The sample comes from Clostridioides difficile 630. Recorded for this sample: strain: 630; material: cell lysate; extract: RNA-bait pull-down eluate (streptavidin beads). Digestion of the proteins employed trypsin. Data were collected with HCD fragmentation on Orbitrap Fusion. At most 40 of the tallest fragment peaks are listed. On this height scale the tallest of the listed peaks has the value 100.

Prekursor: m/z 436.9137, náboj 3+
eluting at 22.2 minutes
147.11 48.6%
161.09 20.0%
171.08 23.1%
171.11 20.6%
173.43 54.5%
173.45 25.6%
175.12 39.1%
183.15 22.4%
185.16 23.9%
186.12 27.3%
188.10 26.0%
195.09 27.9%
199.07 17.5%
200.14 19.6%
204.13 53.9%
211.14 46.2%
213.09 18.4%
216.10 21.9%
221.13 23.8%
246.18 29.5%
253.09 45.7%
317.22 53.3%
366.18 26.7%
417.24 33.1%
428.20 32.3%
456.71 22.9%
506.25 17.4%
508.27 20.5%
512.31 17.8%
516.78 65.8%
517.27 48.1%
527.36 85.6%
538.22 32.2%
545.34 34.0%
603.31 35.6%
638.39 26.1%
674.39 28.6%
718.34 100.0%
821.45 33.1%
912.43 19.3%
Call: GDIHDIGKNIVK
How sure: 90%
Mods: none; Molecular formula: C57H97N17O18; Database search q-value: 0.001; Source protein: Methionine synthase (CD630_35960, Q181J6); Position in protein: 684-695; Species: Clostridioides difficile
Labelled peaks: 147.11 [y1]; 246.18 [y2]; 512.31 [y9++]; 538.22 [b5]